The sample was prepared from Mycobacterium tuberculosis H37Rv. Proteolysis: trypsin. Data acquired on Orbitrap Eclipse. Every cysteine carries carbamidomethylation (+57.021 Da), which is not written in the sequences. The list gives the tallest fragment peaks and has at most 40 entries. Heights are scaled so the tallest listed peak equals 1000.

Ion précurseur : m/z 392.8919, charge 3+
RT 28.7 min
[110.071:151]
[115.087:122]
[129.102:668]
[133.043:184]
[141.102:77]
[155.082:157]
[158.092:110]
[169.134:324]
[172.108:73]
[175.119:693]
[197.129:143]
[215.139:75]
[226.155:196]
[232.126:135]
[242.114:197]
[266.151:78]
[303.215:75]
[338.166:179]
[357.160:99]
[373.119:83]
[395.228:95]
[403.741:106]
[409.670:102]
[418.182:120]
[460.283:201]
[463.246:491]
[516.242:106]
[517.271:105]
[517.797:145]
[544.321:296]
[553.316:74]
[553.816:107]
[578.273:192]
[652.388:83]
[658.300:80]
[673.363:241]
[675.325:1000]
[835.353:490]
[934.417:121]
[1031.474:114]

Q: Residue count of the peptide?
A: Its length is 10 residues.

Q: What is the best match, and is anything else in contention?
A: AADLHQRPLR - 0.99

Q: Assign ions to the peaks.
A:
ion	m/z
y(1)	175.119
y(7)++	460.283
immonium H	110.071
y(8)++	517.797
a(2)	115.087
y(1)-NH3	158.092
y(6)++	403.741
y(6)-NH3++	395.228
y(5)-NH3	652.388
y(9)++	553.316
Probable second peptide in the scan: APKPGSPVCPDCKR, 4+, precursor 392.95. Ions: y(2) 303.215, y(3) 463.246, y(4) 578.273, y(5) 675.325, y(6) 835.353, y(8) 1031.474